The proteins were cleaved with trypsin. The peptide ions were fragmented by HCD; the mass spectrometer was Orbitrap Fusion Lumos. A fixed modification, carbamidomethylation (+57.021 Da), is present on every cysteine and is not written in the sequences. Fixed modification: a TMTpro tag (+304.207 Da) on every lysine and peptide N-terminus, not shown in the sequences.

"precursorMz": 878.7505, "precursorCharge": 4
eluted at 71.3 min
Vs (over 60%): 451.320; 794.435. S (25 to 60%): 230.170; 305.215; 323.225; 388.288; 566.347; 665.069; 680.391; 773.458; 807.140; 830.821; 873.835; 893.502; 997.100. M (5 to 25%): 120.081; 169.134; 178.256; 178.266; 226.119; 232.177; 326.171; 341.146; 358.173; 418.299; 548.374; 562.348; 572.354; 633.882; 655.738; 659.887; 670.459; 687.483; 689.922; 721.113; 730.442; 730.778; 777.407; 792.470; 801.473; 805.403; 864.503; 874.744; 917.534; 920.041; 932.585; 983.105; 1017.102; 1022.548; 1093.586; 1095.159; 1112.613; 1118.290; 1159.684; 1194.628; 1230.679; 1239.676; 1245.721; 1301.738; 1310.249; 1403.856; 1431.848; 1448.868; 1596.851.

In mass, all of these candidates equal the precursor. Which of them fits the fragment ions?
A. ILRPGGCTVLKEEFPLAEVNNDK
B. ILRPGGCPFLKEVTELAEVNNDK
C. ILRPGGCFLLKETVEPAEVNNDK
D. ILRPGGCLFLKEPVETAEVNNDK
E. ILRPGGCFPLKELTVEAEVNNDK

Choice D (ILRPGGCLFLKEPVETAEVNNDK). Matched b and y ion counts: 14 for A, 14 for B, 19 for C, 24 for D and 14 for E.

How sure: 99%
Explained peaks: imm(F) = 120.081, cleaved tag = 305.215, internal EPV = 326.171, b1 = 418.299, y1 = 451.320, y2 = 566.347, b9++ = 659.887, b12+++ = 665.069, b3-NH3 = 670.459, y3 = 680.391, b3 = 687.483, b14+++ = 730.442, b14+++ iso1 = 730.778, b15+++ = 773.458, y4-NH3 = 777.407, y4 = 794.435, b16+++ = 807.140, b17+++ = 830.821, b18+++ = 873.835, y5 = 893.502, b11++ = 932.585, b12++ = 997.100, y6 = 1022.548, y7 = 1093.586, b14++ = 1095.159, b15++ = 1159.684, y8 = 1194.628, b17++ = 1245.721, b9-NH3 = 1301.738, b18++ = 1310.249, a10 = 1403.856, b10 = 1431.848